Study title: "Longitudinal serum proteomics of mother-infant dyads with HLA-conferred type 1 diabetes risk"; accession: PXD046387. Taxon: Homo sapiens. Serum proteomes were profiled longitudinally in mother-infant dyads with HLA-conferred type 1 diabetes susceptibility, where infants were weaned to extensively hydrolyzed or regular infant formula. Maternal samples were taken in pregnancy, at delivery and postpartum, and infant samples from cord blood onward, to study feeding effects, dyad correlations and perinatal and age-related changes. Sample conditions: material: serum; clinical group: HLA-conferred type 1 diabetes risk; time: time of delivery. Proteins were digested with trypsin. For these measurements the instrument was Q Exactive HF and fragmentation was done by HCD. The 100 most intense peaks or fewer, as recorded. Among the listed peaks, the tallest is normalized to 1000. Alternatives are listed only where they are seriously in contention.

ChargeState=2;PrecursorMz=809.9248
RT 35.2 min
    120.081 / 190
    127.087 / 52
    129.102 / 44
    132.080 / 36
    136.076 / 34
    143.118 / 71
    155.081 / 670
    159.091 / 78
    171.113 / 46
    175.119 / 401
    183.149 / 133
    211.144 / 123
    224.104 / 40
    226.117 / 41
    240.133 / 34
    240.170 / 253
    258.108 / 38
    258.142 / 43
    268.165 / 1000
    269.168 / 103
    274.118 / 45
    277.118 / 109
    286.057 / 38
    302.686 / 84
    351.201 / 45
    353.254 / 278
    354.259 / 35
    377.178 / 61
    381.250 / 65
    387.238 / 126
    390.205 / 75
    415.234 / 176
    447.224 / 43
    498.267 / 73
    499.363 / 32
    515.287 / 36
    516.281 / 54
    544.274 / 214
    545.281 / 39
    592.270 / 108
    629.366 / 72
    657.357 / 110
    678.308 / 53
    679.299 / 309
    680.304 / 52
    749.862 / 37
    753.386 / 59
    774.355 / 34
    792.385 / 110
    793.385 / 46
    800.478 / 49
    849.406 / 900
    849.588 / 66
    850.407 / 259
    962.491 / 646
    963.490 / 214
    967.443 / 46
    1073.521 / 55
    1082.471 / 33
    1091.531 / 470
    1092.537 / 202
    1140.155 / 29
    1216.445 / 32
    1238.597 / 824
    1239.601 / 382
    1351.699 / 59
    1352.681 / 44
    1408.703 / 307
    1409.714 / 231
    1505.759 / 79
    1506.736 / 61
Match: IPGIFELGISSQSDR (very strong)
PTMs: none
Formula: C71H115N19O24
Monoisotopic mass: 1617.8362 Da
Share of listed intensity explained: 87%
Bond coverage: 12 of 14
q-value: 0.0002
Organism: Homo sapiens
Observed mass: 1617.835 Da
Residues whose order the peaks leave open: S11-Q12, S13-D14
Ions assigned: 120.081 imm F | 127.087 internal PG-CO | 143.118 internal GI-CO | 155.081 internal PG | 171.113 internal GI | 175.119 y1 | 183.149 a2 | 211.144 b2 | 240.170 a3 | 268.165 b3 | 269.168 b3 13C | 277.118 internal FE | 353.254 a4 | 354.259 a4 13C | 377.178 y3 | 381.250 b4 | 390.205 internal IFE | 415.234 internal PGIF | 447.224 internal GIFE | 544.274 internal PGIFE | 545.281 internal PGIFE 13C | 592.270 y5 | 629.366 a6 | 657.357 b6 | 679.299 y6 | 680.304 y6 13C | 753.386 y14²⁺ | 792.385 y7 | 793.385 y7 13C | 849.406 y8 | 850.407 y8 13C | 962.491 y9 | 963.490 y9 13C | 1073.521 y10-H2O | 1091.531 y10 | 1092.537 y10 13C | 1238.597 y11 | 1239.601 y11 13C | 1408.703 y13 | 1409.714 y13 13C | 1505.759 y14